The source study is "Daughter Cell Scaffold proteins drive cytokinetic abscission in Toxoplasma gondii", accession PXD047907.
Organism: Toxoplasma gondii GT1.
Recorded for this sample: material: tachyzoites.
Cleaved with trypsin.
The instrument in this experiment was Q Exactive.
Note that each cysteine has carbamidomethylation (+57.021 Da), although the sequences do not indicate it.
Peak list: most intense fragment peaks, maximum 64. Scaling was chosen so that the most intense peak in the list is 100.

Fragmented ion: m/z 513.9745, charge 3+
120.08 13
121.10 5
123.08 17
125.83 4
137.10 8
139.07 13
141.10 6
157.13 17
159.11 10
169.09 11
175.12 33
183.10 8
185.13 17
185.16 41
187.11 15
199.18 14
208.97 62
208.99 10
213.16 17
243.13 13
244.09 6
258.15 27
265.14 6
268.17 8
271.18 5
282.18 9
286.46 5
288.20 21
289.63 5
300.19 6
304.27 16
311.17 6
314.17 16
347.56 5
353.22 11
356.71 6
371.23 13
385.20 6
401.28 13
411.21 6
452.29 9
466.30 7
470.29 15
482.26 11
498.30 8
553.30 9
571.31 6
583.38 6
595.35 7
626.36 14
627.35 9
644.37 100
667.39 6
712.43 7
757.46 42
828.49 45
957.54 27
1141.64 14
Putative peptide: IVSVALEALENILR
Chance of being right: 0.99
Bond coverage: 11 of 13 | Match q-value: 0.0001 | Protein match: Importin subunit alpha (TGGT1_252290, A0A125YIC7) | Location: 440-453 | Taxon: Toxoplasma gondii | Precursor neutral mass: 1538.902 Da
Identified fragments:
175.12	y1
288.20	y2
401.28	y3
644.37	y5
757.46	y6
828.49	y7
957.54	y8
1141.64	y10
213.16	b2
300.19	b3
470.29	b5
583.38	b6
712.43	b7
271.18	y2-NH3
498.30	y4-NH3
626.36	y5-H2O
627.35	y5-NH3
282.18	b3-H2O
452.29	b5-H2O
185.16	a2
157.13	internal AL-CO
159.11	internal VS-CO
185.13	internal AL
187.11	internal VS
243.13	internal LE
244.09	internal EN
258.15	internal SVA
314.17	internal ALE
371.23	internal SVAL